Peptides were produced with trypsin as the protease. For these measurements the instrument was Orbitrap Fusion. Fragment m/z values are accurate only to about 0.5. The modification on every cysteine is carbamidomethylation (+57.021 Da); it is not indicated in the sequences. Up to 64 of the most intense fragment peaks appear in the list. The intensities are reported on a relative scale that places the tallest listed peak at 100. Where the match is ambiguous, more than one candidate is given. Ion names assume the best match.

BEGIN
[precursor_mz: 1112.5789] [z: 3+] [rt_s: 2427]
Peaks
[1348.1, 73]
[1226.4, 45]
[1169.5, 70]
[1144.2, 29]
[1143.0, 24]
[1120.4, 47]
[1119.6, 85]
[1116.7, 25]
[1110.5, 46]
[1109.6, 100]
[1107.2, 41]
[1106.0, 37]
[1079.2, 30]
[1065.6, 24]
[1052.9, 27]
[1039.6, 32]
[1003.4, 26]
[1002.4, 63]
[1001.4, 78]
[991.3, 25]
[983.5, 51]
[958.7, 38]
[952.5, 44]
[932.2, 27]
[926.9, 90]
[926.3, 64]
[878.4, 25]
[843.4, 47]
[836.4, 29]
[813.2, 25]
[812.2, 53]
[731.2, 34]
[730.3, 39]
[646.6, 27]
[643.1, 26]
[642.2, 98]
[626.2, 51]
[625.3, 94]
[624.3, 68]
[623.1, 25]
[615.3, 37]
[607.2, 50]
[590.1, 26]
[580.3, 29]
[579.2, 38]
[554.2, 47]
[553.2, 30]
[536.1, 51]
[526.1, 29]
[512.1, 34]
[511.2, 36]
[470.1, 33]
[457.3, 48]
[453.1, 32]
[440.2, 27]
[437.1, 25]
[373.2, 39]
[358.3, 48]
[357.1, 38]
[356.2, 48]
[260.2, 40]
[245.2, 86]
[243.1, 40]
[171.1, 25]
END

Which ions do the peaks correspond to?
b2 = 171.1, y2 = 260.2, b4 = 356.2, y3 = 373.2, b5 = 470.1, y5 = 615.3, b7 = 642.2, b7 M+1 = 643.1, y15^2+ = 878.4, y16^2+ = 926.9, y9 = 1001.4, y9 M+1 = 1002.4, y18^2+ = 1039.6, y10 = 1116.7, y19^2+ = 1119.6, y20^2+ = 1169.5, y23^2+ = 1348.1

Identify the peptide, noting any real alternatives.
LGGQNTAPFLVCLLPMHEQIDPMSALEILK
ID confidence: very high

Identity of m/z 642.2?
Identity of m/z 642.2: b7 - the first 7 residues (LGGQNTA), charge 1+.

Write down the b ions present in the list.
b2, b4, b5 and b7.

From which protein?
Pre-rRNA-processing protein TSR1 homolog (Tsr1, Q9VP47, Drosophila melanogaster), residues 78 to 107.

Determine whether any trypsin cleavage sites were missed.
No missed sites.